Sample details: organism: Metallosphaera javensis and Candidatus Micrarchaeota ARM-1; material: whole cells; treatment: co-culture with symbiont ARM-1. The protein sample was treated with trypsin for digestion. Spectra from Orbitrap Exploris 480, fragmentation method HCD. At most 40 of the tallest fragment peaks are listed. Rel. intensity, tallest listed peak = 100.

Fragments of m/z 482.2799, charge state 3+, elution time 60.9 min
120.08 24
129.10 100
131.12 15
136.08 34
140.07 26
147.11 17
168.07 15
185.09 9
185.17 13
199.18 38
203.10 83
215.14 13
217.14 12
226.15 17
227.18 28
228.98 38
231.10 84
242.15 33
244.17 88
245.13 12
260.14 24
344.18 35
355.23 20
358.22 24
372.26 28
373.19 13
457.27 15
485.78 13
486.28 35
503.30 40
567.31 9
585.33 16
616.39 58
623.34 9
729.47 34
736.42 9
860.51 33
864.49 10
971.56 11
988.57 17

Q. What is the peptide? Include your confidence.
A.
* TEILQMLLMKPK - confident, 99%

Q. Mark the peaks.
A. 129.10 y(1)-H2O; 147.11 y(1); 199.18 internal-IL-CO; 203.10 a(2); 217.14 internal-ML-CO; 226.15 y(2)-H2O; 227.18 internal-IL; 231.10 b(2); 242.15 internal-LQ; 244.17 y(2); 245.13 internal-ML; 260.14 internal-MK; 344.18 b(3); 355.23 y(3)-NH3; 358.22 internal-MLL; 372.26 y(3); 373.19 internal-LQM; 457.27 b(4); 486.28 y(4)-NH3; 503.30 y(4); 567.31 b(5)-H2O; 585.33 b(5); 616.39 y(5); 729.47 y(6); 860.51 y(7); 971.56 y(8)-NH3; 988.57 y(8)

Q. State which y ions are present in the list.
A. y1, y2, y3, y4, y5, y6, y7 and y8.

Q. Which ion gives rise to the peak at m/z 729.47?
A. The signal at m/z 729.47 is annotated y(6): the last 6 residues (LLMKPK), charge 1+.